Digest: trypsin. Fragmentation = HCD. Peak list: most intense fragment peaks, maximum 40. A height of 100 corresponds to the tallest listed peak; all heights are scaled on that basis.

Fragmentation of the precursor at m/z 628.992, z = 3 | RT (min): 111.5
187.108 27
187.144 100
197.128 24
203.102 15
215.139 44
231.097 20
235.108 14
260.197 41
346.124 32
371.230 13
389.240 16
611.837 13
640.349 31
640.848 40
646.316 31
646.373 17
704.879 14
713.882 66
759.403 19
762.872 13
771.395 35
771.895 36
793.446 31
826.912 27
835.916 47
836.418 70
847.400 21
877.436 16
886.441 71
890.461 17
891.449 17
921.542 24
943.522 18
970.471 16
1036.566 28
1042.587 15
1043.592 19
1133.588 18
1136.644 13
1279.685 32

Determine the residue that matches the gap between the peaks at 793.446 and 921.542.
Between the peaks lies a gap of 128.096, matching lysine (K), for which the residue mass is 128.095.

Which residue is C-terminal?
Lysine, K.

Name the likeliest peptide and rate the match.
ITEDFGSVDKFKEELK (high)

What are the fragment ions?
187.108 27 int SV
187.144 100 a2
197.128 24 b2-H2O
203.102 15 int TE-CO
215.139 44 b2
231.097 20 int TE
235.108 14 n/a
260.197 41 y2
346.124 32 int TED
371.230 13 y3-H2O
389.240 16 y3
611.837 13 y10^2+
640.349 31 y11^2+
640.848 40 y11^2+ M+1
646.316 31 n/a
646.373 17 y5
704.879 14 y12-H2O^2+
713.882 66 y12^2+
759.403 19 n/a
762.872 13 n/a
771.395 35 y13^2+
771.895 36 y13^2+ M+1
793.446 31 y6
826.912 27 y14-H2O^2+
835.916 47 y14^2+
836.418 70 y14^2+ M+1
847.400 21 n/a
877.436 16 y15-H2O^2+
886.441 71 y15^2+
890.461 17 n/a
891.449 17 n/a
921.542 24 y7
943.522 18 n/a
970.471 16 n/a
1036.566 28 y8
1042.587 15 n/a
1043.592 19 n/a
1133.588 18 n/a
1136.644 13 n/a
1279.685 32 y11
Apparently also in the isolation window: TIVAIIPSTGER/2 at m/z 628.86, with y6 646.316, y7 759.403, y9 943.522, y10 1042.587